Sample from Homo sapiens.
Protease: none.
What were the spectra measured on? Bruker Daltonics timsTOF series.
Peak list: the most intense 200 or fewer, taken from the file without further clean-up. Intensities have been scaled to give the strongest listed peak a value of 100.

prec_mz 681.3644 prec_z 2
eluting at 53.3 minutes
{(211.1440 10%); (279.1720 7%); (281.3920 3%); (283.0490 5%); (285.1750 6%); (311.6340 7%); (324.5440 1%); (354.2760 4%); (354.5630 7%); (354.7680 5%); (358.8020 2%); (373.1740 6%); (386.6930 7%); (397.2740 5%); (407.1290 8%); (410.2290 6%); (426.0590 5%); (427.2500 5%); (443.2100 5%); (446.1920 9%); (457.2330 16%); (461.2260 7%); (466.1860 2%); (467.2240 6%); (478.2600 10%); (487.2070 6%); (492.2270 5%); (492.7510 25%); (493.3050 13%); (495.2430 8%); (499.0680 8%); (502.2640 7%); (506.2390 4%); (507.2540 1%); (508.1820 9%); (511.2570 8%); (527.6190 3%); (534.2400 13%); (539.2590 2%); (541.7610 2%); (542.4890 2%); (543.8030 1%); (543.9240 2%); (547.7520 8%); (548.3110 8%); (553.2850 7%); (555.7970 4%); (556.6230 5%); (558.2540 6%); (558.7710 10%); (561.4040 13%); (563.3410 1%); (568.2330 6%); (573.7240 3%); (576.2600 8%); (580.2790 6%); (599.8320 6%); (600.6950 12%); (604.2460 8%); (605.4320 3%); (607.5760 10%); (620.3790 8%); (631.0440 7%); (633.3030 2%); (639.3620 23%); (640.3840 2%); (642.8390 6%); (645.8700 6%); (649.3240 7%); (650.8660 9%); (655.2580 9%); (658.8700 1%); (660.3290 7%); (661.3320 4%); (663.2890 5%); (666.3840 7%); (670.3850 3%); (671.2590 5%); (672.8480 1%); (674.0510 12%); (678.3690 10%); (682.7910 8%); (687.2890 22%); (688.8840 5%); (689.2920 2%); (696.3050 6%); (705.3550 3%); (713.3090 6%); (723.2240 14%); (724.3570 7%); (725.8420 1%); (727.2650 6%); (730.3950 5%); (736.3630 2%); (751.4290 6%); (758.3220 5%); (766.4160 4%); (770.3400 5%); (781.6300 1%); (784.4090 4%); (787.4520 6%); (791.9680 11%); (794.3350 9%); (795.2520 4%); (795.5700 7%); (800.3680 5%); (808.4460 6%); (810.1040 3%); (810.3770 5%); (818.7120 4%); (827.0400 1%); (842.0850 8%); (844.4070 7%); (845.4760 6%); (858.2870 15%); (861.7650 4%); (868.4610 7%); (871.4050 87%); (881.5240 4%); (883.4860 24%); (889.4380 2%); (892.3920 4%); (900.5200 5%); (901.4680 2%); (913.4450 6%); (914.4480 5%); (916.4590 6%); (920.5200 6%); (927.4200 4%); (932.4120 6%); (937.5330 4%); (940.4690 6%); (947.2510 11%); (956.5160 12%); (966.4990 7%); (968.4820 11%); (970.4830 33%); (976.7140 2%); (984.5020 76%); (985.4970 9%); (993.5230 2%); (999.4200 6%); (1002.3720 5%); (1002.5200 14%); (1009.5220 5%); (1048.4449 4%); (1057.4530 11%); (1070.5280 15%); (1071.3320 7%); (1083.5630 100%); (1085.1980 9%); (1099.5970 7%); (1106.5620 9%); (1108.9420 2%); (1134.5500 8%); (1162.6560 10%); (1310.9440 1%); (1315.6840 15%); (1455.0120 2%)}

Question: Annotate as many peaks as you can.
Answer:
279.1720	y2
645.8700	y11^2
443.2100	b4
558.2540	b5
687.2890	b6
800.3680	b7
871.4050	b8
984.5020	b9
492.7510	b9^2
1083.5630	b10
901.4680	y8-H2O
966.4990	b9-H2O
672.8480	prec-NH3^2
373.1740	int KDE
397.2740	int IALV
427.2500	int EIAL
487.2070	int ENKD
985.4970	b9 M+1

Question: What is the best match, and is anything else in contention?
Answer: AENKDEIALVLF
Certainty: 0.99

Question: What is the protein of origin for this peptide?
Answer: X-ray repair cross-complementing protein 5 (XRCC5, P13010), residues 48 to 59.

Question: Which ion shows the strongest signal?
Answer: The annotation at m/z 1083.5630 is b10, which stands for the first 10 residues (AENKDEIALV), charge 1+.

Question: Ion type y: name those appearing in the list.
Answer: y2 and y11.

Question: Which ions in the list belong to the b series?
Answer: b4, b5, b6, b7, b8, b9 and b10.